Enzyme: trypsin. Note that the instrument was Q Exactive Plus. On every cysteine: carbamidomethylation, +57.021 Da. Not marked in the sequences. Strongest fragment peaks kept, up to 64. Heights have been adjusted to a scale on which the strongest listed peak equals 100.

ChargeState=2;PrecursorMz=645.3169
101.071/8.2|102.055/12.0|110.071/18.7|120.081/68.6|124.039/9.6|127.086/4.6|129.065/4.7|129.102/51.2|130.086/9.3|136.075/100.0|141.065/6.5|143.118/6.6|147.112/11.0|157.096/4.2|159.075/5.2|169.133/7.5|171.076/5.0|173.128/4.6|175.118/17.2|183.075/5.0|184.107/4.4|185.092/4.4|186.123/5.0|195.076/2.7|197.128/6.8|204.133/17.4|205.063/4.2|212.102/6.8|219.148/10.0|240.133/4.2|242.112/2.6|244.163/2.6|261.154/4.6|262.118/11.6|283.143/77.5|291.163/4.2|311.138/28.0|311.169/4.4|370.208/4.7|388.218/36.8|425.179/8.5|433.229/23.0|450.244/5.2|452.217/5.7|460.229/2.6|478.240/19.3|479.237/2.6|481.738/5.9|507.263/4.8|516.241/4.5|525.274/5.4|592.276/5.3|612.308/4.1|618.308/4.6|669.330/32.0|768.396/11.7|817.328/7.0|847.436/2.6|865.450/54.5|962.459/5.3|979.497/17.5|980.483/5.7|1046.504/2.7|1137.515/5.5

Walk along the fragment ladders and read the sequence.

For the precursor at m/z 645.3169 in charge state 2+, the neutral mass is 1288.619 Da.

The y ladder begins at 19.018 (water plus a proton) and is read from the C-terminus:
y1 147.112: +128.094 = K
y2 204.133: +57.021 = G
y3 291.163: +87.030 = S
y4 388.218: +97.055 = P
y5 525.274: +137.056 = H
y6 612.308: +87.034 = S
y7 669.330: +57.022 = G
y8 768.396: +99.066 = V
y9 865.450: +97.054 = P
y10 979.497: +114.047 = N
Last y ion to whole peptide (MH+): 310.13 = perhaps F + Y (order unknown)

b-ion ladder, read starting at the N-terminus, from a single proton (1.007):
b2 311.138: +310.131 = perhaps F + Y (order unknown)
b3 425.179: +114.041 = N

Together the steps give <310.131>NPVGSHPSGK, with each open stretch written as its mass.

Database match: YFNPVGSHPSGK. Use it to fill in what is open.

310.131 = YF (calculated 310.132)
The whole peptide comes to 1288.620 Da, against 1288.619 measured.

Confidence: high
Marked peaks:
ion	m/z
y1	147.112
y2	204.133
y3	291.163
y4	388.218
y5	525.274
y6	612.308
y7	669.330
y8	768.396
y9	865.450
y9²⁺	433.229
y10	979.497
b2	311.138
b3	425.179
y1-H2O	129.102
y1-NH3	130.086
y2-H2O	186.123
y4-H2O	370.208
y5-H2O	507.263
y9-H2O	847.436
y10-NH3	962.459
y10-NH3²⁺	481.738
a2	283.143
internal-VG	157.096
internal-PV-CO	169.133
internal-NP-CO	184.107
internal-PS	185.092
internal-PV	197.128
internal-NP	212.102
internal-PSG	242.112
internal-FN	262.118
internal-NPV	311.169
internal-PVGSH	478.240
imm H	110.071
imm F	120.081
imm Y	136.075